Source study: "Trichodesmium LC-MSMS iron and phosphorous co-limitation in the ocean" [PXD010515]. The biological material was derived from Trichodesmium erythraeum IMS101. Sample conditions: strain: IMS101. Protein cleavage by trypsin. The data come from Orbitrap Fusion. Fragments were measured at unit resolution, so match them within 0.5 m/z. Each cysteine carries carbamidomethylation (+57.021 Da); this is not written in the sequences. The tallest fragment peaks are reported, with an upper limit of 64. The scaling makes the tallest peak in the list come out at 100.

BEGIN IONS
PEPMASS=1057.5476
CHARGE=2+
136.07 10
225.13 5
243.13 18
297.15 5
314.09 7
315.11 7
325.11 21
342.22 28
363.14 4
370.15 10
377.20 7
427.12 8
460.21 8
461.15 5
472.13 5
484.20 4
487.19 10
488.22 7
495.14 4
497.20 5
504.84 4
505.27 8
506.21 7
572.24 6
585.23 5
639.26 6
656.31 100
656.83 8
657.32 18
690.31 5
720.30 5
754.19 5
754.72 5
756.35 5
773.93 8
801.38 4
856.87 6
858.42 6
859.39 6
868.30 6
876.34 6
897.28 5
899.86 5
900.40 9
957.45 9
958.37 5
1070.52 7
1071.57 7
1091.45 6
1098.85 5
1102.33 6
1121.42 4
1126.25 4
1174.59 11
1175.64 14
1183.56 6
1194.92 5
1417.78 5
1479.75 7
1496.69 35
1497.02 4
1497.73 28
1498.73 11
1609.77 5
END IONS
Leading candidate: QNVYLPSEILVSDPQQQR, probability 99%
Formula: C92H148N26O31
Precursor error: +0.1 ppm
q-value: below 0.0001
Observed mass: 2113.081 Da
Order taken from the database: Q1-N2, P6-S7, S12-D13, P14-R18
Peak labels:
imm. Y: 136.07
b(2)-H2O: 225.13
b(2): 243.13
b(3)-NH3: 325.11
b(3): 342.22
b(4)-H2O: 487.19
b(4): 505.27
y(5)-NH3: 639.26
y(5): 656.31
y(11)++: 656.83
y(7): 858.42
y(8): 957.45
y(8) isotope: 958.37
y(9): 1070.52
y(10): 1183.56
y(13)-NH3: 1479.75
y(13): 1496.69
y(14): 1609.77